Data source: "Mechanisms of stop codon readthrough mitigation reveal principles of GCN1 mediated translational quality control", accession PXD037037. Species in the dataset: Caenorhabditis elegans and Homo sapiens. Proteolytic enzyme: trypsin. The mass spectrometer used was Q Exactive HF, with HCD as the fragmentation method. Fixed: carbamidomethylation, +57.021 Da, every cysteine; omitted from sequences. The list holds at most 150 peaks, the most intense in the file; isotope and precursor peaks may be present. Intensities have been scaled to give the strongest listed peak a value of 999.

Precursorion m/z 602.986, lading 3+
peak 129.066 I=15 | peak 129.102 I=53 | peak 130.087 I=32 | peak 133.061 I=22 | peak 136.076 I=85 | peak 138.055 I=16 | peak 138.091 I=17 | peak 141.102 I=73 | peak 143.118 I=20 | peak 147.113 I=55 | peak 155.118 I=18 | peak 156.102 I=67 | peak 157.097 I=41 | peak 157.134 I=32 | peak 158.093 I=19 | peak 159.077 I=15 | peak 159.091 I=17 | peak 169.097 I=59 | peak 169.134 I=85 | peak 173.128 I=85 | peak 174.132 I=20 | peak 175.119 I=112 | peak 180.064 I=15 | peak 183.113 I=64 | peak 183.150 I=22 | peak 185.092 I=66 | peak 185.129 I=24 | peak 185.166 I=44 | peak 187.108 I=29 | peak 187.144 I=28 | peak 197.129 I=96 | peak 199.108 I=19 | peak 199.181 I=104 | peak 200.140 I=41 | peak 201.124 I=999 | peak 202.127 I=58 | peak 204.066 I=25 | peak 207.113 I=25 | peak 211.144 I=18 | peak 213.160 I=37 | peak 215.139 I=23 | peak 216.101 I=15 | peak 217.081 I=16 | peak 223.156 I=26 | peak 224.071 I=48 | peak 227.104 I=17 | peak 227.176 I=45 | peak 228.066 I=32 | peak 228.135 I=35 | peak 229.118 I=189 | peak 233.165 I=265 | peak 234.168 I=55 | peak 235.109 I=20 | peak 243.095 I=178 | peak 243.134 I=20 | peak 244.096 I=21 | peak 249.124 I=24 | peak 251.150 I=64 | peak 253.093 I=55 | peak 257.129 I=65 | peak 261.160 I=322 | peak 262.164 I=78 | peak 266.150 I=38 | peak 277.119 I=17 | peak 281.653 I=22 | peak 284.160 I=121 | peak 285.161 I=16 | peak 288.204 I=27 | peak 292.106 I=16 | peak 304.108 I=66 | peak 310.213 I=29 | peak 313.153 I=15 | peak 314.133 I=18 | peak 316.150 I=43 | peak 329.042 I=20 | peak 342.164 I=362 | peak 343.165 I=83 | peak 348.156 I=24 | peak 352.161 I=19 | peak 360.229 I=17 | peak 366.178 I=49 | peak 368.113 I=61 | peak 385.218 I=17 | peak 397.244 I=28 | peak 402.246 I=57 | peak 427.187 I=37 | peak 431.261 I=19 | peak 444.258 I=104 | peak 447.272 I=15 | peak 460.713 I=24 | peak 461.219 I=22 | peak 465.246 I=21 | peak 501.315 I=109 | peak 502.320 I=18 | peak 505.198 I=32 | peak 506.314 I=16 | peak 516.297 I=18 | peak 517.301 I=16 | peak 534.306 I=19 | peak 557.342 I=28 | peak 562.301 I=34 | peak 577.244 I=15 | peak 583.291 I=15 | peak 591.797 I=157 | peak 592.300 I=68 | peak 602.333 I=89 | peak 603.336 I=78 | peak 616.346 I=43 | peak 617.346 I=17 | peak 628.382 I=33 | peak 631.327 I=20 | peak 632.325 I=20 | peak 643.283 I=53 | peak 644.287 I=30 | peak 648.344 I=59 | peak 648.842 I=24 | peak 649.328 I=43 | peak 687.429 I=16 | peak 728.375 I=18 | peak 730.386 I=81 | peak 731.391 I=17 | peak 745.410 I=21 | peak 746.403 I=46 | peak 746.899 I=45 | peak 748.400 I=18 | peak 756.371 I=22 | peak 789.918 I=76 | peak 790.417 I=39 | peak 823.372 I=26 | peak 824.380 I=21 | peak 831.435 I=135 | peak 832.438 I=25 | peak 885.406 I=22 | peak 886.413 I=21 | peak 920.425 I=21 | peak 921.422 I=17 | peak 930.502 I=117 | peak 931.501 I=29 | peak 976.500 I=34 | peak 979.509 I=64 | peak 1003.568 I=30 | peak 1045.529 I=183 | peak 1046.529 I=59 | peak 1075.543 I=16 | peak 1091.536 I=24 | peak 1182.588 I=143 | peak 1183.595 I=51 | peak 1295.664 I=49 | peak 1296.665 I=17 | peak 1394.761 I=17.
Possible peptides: {"DISPVLHDVTNDVNLR": "99%"}
Modifications: none
Molecular formula: C77H127N23O27
Share of listed intensity explained: 42%
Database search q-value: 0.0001
Source protein: Vinculin (deb-1, P19826)
Location: 242-257
Peaks accounted for: a2 201.124; b2 229.118; y9 1045.529; y10++ 591.797; y10 1182.588; y7 831.435; internal SPV 284.160; y8 930.502; y1 175.119; y4 501.315; y6 730.386; y14++ 789.918; y10++ isotope 592.300; y11++ 648.344; y9 isotope 1046.529; a2 isotope 202.127; y3 402.246; y10 isotope 1183.595; y11 1295.664; internal LHD 366.178; y13++ 746.403; y13++ isotope 746.899; y5 616.346; b3 316.150; y14++ isotope 790.417; internal SPV-H2O 266.150; internal PVLHD 562.301; y8 isotope 931.501; internal PVL 310.213; internal ISPV 397.244; y2 288.204; y7 isotope 832.438; y11++ isotope 648.842; internal VLHD 465.246; y1-NH3 158.093; internal HDV 352.161; y4 isotope 502.320; y3-NH3 385.218; y11 isotope 1296.665; y5 isotope 617.346; y6 isotope 731.391; internal SPV isotope 285.161; internal PVLH 447.272